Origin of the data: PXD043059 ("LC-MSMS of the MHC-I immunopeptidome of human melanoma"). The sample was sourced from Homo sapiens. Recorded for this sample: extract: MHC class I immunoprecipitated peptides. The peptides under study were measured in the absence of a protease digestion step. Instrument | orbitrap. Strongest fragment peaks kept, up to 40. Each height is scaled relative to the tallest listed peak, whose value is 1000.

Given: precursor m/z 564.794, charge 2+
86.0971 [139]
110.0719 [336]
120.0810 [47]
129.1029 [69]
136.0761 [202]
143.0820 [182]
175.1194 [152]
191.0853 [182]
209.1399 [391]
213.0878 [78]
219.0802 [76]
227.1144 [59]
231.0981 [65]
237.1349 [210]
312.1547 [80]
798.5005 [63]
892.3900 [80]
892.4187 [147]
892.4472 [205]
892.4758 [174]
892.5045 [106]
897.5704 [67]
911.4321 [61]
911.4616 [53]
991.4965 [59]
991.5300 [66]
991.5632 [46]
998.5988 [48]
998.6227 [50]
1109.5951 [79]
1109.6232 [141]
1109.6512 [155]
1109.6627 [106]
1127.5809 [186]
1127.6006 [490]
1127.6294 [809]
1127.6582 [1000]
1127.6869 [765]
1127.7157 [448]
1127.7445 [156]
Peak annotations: 175.1194: y_1 +R, 892.4472: y_8, 991.5300: y_9 +V, 237.1349: b_2 +HV, 209.1399: a_2, 110.0719: H immonium, 120.0810: F immonium
Best hit: HVADDFVAVR
P(correct): 0.90
Mods: none; Formula: C50H77N15O15; Share of listed intensity explained: 18%; Taxon: Homo sapiens; Observed mass: 1127.573 Da; Order not fixed by the main ion series: A3-V9